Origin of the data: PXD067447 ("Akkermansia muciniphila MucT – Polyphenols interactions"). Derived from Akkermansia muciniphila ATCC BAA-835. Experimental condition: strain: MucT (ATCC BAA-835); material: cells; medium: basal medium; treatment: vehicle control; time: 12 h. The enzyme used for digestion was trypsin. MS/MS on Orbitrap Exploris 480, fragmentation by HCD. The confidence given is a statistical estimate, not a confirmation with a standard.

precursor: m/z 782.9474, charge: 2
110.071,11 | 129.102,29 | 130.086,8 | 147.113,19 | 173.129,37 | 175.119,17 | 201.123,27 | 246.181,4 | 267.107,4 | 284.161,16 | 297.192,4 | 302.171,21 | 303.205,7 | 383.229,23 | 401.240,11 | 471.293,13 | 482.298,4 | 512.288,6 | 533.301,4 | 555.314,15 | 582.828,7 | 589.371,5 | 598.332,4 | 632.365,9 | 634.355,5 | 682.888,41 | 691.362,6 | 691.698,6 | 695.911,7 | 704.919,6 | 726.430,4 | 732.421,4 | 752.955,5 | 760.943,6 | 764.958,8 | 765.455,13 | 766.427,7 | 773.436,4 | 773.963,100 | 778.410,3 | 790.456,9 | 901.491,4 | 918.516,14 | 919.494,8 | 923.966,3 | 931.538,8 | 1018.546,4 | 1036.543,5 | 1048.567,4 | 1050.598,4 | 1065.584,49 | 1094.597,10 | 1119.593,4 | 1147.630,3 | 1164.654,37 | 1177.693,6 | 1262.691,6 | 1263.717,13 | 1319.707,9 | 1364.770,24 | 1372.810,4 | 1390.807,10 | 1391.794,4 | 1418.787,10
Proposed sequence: TVTVVFQRYPAGVK
Assignment confidence: high, 99%
Next best: none close
Mods: none
Molecular formula: C73H117N19O19
Theoretical neutral mass: 1563.8773 Da
Share of listed intensity explained: 63%
Protein's organism: Akkermansia muciniphila
Neutral mass: 1563.880 Da
Order taken from the database: P10-A11
Peaks accounted for: y1-H2O = 129.102 | y1-NH3 = 130.086 | y1 = 147.113 | a2 = 173.129 | b2 = 201.123 | y2 = 246.181 | b3-H2O = 284.161 | b3 = 302.171 | y3 = 303.205 | b4-H2O = 383.229 | b4 = 401.240 | y5 = 471.293 | b5-H2O = 482.298 | y9²⁺ = 533.301 | y10²⁺ = 582.828 | y11²⁺ = 632.365 | y6 = 634.355 | y12²⁺ = 682.888 | y13²⁺ = 732.421 | y7-NH3 = 773.436 | y7 = 790.456 | y8-NH3 = 901.491 | y8 = 918.516 | b8 = 931.538 | y9-NH3 = 1048.567 | y9 = 1065.584 | b9 = 1094.597 | y10-NH3 = 1147.630 | y10 = 1164.654 | b11 = 1262.691 | y11 = 1263.717 | b12 = 1319.707 | y12 = 1364.770 | b13 = 1418.787